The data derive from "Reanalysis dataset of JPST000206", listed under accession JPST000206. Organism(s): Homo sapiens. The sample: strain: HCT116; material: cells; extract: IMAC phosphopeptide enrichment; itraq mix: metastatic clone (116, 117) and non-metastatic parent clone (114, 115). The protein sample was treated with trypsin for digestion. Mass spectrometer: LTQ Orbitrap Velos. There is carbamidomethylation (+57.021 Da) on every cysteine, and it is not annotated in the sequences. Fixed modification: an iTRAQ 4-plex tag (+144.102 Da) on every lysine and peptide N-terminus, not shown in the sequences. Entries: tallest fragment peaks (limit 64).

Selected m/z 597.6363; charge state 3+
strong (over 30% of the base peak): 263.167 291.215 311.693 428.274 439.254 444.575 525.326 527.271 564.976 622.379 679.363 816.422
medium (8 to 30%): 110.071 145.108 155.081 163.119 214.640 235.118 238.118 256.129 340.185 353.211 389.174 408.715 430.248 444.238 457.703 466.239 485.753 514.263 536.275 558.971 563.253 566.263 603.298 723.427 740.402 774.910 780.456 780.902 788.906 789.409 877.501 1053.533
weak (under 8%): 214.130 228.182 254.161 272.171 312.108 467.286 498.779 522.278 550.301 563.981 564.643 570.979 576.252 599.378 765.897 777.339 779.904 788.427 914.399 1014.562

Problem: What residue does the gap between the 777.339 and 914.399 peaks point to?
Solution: Gap 137.060: histidine (H), residue mass 137.059.

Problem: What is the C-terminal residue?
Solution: Lysine, i.e. K.

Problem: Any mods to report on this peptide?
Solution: Yep: phosphorylation on S1.

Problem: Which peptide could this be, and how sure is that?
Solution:
* S(+79.97)PRPDHPGTPPHK | 0.99

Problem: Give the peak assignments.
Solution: immonium H (110.071); tag ion (145.108); PG internal (155.081); y2(2+) (214.640); HP internal (235.118); PGT-18 internal (238.118); PR internal (254.161); PGT internal (256.129); y3(2+) (263.167); y1 (291.215); y4(2+) (311.693); b1 (312.108); b5-98(2+) (340.185); y5-18(2+) (353.211); b5(2+) (389.174); b6-98(2+) (408.715); y2 (428.274); y7-18(2+) (430.248); y7(2+) (439.254); b6(2+) (457.703); PRPD internal (466.239); b3-98 (467.286); b8-98(2+) (485.753); y8-18(2+) (498.779); y3 (525.326); b9-98(2+) (536.275); p-98(3+) (564.976); PRPDH internal (603.298); y4 (622.379); b5-98 (679.363); y5 (723.427); y12(2+) (740.402); b5 (777.339); b6-98 (816.422); y7 (877.501); b6 (914.399); y8 (1014.562)

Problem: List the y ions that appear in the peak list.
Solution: y1, y2, y3, y4, y5, y7, y8 and y12.

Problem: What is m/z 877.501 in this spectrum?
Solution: For m/z 877.501, the assignment is y7: the last 7 residues (PGTPPHK), charge 1+.

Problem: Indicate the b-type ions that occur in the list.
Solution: b1, b5 and b6.